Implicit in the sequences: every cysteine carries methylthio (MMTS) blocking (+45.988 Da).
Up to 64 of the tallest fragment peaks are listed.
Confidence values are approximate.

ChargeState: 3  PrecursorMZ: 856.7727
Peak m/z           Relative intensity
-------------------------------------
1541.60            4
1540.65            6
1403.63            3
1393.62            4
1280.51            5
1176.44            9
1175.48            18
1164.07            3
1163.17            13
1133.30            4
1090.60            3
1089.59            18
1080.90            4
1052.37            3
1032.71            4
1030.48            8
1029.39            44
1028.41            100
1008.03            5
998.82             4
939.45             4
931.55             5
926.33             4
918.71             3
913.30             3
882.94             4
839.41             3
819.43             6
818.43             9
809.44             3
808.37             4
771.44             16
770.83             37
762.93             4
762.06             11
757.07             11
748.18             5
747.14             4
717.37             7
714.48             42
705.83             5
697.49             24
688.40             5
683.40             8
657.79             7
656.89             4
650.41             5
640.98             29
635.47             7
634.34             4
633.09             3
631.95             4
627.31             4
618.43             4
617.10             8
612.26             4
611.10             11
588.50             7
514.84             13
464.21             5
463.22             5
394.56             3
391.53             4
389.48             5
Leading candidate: IQGVSHSDDLLDLFPLTYYFPK
Reliability: 99%
PTMs: none | Monoisotopic mass: 2567.2948 Da | Error: +0.6 ppm | From protein: Carboxylic ester hydrolase (BEMITA_LOCUS12735, A0A9P0CFA1) | Position in protein: 355-376 | Taxon: Bemisia tabaci | Precursor neutral mass: 2567.296 Da | Stretches of unproven order: I1-D9, P21-K22
Ion assignments:
y8^2	514.84
b12^2	640.98
b13^2	697.49
y5	717.37
b14-H2O^2	762.06
b14^2	770.83
y6	818.43
y7-H2O	913.30
b17^2	926.33
y7	931.55
b9	939.45
b18^2	1008.03
y8	1028.41
y8 M+1	1029.39
b10	1052.37
b19^2	1089.59
b20^2	1163.17
y9	1175.48
y9 M+1	1176.44
b12	1280.51
b13	1393.62
y11	1403.63
b14	1540.65
b14 M+1	1541.60

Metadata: Source species: Bemisia tabaci. Conditions of this sample: material: whole adult insects; medium: cotton seedlings. Digest: trypsin. Measurements were performed with LTQ Orbitrap Velos as the instrument. Expect fragment mass errors of up to 0.5 m/z.